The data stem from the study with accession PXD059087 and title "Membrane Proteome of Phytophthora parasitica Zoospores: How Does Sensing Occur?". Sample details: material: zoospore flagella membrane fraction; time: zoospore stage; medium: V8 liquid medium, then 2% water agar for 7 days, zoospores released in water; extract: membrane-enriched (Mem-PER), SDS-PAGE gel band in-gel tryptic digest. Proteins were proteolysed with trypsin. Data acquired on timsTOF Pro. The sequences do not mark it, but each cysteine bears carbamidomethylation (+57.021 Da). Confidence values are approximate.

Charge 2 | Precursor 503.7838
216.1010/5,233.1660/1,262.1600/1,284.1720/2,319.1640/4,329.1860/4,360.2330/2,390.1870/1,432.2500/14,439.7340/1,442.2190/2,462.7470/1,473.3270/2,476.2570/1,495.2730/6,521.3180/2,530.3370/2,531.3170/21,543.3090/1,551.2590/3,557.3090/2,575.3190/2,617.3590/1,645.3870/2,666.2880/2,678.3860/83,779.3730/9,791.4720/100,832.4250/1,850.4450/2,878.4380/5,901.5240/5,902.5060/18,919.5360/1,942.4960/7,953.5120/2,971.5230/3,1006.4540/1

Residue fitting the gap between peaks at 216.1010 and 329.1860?
The spacing comes out at 113.0850. That corresponds to leucine or isoleucine (L/I), residue mass 113.0841.

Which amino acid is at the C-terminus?
Lysine, symbol K.

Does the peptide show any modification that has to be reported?
No reportable modification.

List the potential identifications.
SQIFVIGDK (prob. 99%)

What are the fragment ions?
216.1010 (b2), 319.1640 (y3), 329.1860 (b3), 360.2330 (int. IFV), 432.2500 (y4), 476.2570 (b4), 495.2730 (parent-NH3 2+), 531.3170 (y5), 557.3090 (b5-H2O), 575.3190 (b5), 678.3860 (y6), 791.4720 (y7), 901.5240 (y8-H2O), 902.5060 (y8-NH3), 919.5360 (y8)

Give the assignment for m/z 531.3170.
m/z 531.3170 is labelled y5, which refers to the last 5 residues (VIGDK), charge 1+.

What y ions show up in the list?
y3, y4, y5, y6, y7 and y8.